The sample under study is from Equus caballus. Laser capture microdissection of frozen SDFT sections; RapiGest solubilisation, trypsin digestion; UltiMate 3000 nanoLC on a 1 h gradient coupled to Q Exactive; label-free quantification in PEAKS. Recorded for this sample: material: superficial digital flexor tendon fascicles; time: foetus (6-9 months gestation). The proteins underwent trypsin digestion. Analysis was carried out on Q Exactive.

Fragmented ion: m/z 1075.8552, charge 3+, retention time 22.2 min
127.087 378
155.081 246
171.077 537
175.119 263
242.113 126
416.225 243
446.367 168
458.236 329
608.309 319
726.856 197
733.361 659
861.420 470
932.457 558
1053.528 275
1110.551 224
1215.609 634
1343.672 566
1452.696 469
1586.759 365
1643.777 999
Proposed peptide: GPSGPP(+15.99)GPDGNKGEP(+15.99)GVLGAP(+15.99)GTAGPSGPSGLPGER
Assignment confidence: very low
Peak assignments:
127.087,a2
155.081,b2
175.119,y1
242.113,b3
458.236,y4
726.856,y16++
1053.528,y11
1110.551,y12
1215.609,y27-H2O++
1452.696,y16